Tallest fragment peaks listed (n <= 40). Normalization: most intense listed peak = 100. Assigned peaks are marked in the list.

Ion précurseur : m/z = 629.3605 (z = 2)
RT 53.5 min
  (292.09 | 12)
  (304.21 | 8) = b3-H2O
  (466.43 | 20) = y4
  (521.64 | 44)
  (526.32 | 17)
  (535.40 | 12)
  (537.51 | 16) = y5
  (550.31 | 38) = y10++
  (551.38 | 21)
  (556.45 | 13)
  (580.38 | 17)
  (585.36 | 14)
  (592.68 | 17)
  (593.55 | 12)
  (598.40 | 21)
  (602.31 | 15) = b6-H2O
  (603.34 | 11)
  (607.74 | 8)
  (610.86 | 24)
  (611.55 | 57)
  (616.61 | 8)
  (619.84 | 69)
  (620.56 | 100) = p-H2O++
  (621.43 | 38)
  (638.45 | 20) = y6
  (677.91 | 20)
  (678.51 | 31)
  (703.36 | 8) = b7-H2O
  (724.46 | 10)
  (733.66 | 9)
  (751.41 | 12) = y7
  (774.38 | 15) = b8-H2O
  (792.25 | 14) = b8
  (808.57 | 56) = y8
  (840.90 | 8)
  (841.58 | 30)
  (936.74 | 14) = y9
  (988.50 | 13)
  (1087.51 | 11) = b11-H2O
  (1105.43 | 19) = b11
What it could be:
- GTYQGLTATVLK(+6.02), high, 99%
Mods: a heavy SILAC label on K12; Elemental formula: C50[13C]6H94N14O18; Explained intensity: 41%; Source protein: Tricarboxylate transport protein, mitochondrial (Slc25a1, Q8JZU2); Protein positions: 179-190; Protein's organism: Mus musculus; Observed mass: 1256.706 Da; Residues the ladder does not order: G1-T2, T9-L11

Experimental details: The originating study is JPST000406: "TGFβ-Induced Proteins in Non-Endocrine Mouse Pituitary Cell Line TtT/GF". Organism: Mus musculus. The sample: strain: TtT/GF; material: cultured cells; silac mix: vehicle (light) and TGFβ (heavy); fraction: fraction 22. The peptides come from proteins digested with trypsin. Instrument for these spectra: LTQ Orbitrap. Expect fragment mass errors of up to 0.5 m/z.